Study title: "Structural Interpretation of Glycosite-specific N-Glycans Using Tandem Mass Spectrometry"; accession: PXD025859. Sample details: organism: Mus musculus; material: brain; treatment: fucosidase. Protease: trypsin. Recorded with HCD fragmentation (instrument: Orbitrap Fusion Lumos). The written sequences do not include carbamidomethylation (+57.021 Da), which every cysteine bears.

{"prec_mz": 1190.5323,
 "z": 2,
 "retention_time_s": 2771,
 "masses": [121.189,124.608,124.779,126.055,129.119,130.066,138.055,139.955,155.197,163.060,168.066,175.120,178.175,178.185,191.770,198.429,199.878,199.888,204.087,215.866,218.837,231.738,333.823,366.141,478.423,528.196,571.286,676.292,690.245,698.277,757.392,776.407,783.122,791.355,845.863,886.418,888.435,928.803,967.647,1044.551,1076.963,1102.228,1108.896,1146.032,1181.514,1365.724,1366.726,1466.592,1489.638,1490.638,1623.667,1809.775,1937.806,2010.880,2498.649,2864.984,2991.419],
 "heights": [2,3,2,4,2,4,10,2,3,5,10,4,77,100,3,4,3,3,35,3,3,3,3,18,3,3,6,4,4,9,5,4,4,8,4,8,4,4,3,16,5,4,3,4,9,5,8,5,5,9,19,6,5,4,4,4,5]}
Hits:
* LNQSGASVGTDEESDVTQEEER 0.90
PTMs: none; Monoisotopic mass: 2379.0310 Da; Bonds covered: 6 of 21; Protein match: E3 SUMO-protein ligase RanBP2 (Ranbp2, Q9ERU9); Protein positions: 2121-2142; Organism: Mus musculus; Residues the ladder does not order: L1-N2, Q3-A6, S7-V8, G9-D15, T17-E21
Fragment annotation:
- y1, 175.120
- b6, 571.286
- b8, 757.392
- y6, 791.355
- y20(2+), 1076.963
- prec-H2O(2+), 1181.514
- b15, 1490.638
- y14, 1623.667
- y16, 1809.775